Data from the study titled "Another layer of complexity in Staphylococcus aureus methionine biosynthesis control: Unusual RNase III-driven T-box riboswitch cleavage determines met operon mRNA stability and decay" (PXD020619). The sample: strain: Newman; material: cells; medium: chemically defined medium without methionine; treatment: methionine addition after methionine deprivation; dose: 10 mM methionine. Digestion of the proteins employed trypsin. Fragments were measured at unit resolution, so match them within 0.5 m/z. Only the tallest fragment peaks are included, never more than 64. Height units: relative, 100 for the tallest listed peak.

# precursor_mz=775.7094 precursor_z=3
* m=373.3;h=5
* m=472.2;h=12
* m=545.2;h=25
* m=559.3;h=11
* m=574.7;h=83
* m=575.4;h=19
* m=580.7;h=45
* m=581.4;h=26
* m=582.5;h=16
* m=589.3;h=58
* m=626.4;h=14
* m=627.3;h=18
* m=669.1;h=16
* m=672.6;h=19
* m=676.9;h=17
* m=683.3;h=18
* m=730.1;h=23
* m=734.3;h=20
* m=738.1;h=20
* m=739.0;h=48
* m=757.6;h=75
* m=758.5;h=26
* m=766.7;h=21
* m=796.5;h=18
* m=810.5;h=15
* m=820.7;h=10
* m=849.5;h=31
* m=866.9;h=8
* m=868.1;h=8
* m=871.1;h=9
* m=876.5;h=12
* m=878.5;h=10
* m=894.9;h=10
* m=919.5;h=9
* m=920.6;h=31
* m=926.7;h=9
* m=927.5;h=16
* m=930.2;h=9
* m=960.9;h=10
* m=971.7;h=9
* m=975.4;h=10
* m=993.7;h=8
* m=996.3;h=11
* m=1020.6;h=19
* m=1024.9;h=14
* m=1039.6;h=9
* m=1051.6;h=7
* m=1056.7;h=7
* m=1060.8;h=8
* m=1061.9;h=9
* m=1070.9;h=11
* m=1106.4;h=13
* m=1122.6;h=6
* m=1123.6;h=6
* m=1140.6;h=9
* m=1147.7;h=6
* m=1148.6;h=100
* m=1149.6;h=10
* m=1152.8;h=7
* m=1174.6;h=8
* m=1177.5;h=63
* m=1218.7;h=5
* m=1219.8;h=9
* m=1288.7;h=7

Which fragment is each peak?
- y3, 472.2
- y6, 849.5
- y7, 920.6
- y8, 1051.6
- y9, 1148.6
- y9^2, 574.7
- y14^2, 796.5
- y17^2, 930.2
- b8, 734.3
- b12, 1106.4
- b13, 1177.5
- b13^2, 589.3
- b16^2, 739.0
- b17^2, 820.7
- b18^2, 871.1
- b19^2, 927.5
- b20^2, 1020.6
- b16-18^2, 730.1
- y20^2 or b21^2, 1070.9
- y9 isotope, 1149.6

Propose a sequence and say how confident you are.
ANSGHPGLPM(ox)GAAPMAYTLWTR(+10)
Confidence: near certain, 98%

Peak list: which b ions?
b8, b12, b13, b16, b17, b18, b19 and b20.

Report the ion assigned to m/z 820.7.
The m/z 820.7 peak is b17^2, meaning the first 17 residues (ANSGHPGLPMGAAPMAY), charge 2+.

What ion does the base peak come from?
Ion y9 is the peak at m/z 1148.6: the last 9 residues (PMAYTLWTR), charge 1+.

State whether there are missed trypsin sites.
Missed cleavages: none.